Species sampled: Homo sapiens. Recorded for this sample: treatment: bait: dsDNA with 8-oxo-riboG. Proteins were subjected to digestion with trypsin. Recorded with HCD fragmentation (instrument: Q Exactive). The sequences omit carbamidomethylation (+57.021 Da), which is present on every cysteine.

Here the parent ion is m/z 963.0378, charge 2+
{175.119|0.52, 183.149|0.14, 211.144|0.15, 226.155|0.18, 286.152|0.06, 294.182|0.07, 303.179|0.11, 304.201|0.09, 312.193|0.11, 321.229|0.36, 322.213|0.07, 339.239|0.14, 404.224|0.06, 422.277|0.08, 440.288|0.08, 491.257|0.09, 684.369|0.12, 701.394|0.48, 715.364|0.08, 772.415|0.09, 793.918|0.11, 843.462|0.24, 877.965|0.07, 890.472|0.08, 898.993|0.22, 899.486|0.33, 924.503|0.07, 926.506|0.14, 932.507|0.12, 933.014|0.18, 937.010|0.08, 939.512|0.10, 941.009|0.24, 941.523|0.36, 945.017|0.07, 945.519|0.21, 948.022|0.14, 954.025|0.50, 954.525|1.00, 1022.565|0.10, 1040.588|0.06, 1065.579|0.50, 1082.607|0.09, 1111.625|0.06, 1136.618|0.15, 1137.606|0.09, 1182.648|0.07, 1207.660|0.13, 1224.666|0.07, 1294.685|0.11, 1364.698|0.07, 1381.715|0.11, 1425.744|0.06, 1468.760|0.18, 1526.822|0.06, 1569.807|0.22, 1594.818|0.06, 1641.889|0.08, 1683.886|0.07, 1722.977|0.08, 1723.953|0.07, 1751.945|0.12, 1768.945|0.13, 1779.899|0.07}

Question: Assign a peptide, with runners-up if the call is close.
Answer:
1) KPLTSSSAAPQRPISTQR, secure, 99%

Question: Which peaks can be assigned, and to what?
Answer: precursor-NH3(2+) = 954.525; y1 = 175.119; precursor-H2O(2+) = 954.025; y9-NH3 = 1065.579; b7 = 701.394; b3-H2O = 321.229; b9 = 843.462; y17(2+) = 898.993; y15-NH3 = 1569.807; b2 = 226.155; y14-NH3 = 1468.760; y10-NH3 = 1136.618; int(PL) = 211.144; b3 = 339.239; int(PL-CO) = 183.149; b12-NH3 = 1207.660; y12-NH3 = 1294.685; y15(2+) = 793.918; int(PLT) = 312.193; y13-NH3 = 1381.715; y2 = 303.179; b8 = 772.415; y4 = 491.257; y9 = 1082.607; b4-H2O = 422.277; b4 = 440.288; y17-NH3(2+) = 890.472; b12 = 1224.666; b3-NH3 = 322.213; int(PLT-H2O) = 294.182; y2-NH3 = 286.152; y3 = 404.224

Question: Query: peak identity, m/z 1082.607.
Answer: The peak at m/z 1082.607 is assigned to y9, which represents the last 9 residues (PQRPISTQR), charge 1+.

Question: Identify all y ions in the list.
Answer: y1, y2, y3, y4, y9, y15 and y17.

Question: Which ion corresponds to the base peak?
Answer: At m/z 954.525 the ion is precursor-NH3(2+), which denotes the whole peptide after loss of ammonia.

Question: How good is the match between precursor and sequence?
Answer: The deviation from the calculated m/z of 963.0318 is +6.2 ppm.